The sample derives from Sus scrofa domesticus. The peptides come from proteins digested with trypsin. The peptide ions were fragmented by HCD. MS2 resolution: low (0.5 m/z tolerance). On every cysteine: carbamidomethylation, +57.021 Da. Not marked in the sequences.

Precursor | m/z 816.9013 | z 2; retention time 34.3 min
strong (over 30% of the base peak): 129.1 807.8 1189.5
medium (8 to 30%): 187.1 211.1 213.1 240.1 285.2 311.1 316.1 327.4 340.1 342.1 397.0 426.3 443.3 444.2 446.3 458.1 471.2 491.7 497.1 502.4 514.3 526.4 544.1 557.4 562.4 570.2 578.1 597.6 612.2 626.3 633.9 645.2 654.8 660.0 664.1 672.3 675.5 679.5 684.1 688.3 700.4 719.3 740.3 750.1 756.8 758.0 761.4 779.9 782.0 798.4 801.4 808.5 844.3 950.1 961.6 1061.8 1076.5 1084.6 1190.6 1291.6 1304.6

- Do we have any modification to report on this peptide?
  No, nothing to report.

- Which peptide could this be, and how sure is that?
  1. KTVDLDLSSACTHSV (confidence 0.98)

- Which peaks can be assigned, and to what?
  187.1 y2-H2O, 213.1 b2-NH3, 311.1 b3-H2O, 342.1 y3, 426.3 b4-H2O, 443.3 y4, 444.2 b4, 557.4 b5, 672.3 b6, 761.4 y7, 807.8 precursor-H2O²⁺, 961.6 y9, 1076.5 y10, 1189.5 y11, 1291.6 b12, 1304.6 y12

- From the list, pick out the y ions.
  y3, y4, y7, y9, y10, y11 and y12.

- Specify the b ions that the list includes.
  b4, b5, b6 and b12.